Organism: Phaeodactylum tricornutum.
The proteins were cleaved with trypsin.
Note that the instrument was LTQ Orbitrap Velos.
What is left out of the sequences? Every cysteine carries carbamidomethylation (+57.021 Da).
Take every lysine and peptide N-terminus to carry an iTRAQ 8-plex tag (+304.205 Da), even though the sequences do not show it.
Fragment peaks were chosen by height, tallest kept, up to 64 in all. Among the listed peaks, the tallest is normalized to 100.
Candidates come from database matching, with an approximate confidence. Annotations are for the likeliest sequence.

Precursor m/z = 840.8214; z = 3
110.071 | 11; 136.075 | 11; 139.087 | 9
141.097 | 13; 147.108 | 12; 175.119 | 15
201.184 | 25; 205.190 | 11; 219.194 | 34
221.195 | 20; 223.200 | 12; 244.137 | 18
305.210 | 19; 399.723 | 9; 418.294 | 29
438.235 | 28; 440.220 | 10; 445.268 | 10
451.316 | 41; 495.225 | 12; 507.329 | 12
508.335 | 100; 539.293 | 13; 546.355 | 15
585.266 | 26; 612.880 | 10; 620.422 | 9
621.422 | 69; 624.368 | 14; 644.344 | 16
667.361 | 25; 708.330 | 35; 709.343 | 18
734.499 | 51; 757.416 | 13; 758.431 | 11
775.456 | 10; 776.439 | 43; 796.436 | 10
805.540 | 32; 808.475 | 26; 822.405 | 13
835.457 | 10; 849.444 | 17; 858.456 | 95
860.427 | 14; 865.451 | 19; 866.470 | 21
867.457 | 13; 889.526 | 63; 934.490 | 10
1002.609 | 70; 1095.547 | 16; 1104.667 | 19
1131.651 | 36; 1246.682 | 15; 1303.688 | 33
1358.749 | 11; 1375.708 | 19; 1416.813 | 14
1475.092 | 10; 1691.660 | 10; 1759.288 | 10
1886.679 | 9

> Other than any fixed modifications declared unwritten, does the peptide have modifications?
Yes, record deamidation on N8.

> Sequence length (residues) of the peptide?
19 residues in total.

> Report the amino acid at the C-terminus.
Lysine [K].

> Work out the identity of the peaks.
451.316 (y1), 508.335 (y2), 621.422 (y3), 734.499 (y4), 805.540 (y5), 1104.667 (y9), 418.294 (b1), 546.355 (b2), 776.439 (b4), 889.526 (b5), 1002.609 (b6), 1131.651 (b7), 1246.682 (b8), 1303.688 (b9), 1416.813 (b10), 758.431 (b4-H2O), 305.210 (whole tag)

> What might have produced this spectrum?
1. IQTELIEN[Deamidated]GLGGNAALLGK (0.99)

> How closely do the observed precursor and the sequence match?
The theoretical value, m/z 840.8213, yields a relative error of +0.1 ppm.

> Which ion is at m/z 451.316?
The annotation at m/z 451.316 is y1, which stands for the last residue (K), charge 1+.

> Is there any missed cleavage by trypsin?
None were missed.